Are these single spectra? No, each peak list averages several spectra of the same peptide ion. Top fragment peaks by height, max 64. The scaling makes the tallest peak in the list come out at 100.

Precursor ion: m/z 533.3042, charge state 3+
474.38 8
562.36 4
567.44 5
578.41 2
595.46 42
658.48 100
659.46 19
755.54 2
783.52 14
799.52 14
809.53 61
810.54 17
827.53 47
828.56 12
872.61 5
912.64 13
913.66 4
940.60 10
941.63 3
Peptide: RPVIEMTIPSVLDK
How sure: fairly confident
Modified residues: none
Formula: C71H124N18O21S
Theoretical neutral mass: 1596.8909 Da
Intensity explained: 92%
Order not fixed by the main ion series: R1-E5, P9-S10, V11-K14
Labelled peaks: 658.48 [y6], 809.53 [b7-18], 827.53 [b7], 595.46 [b5], 659.46 [y6+i], 810.54 [b7-18+i], 799.52 [a7], 912.64 [a8], 828.56 [b7+i], 940.60 [b8], 474.38 [y4], 872.61 [y8], 941.63 [b8+i]

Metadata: Species: Zea mays. The peptide ions were fragmented by HCD. Low-resolution MS/MS; allow 0.5 m/z on fragment masses.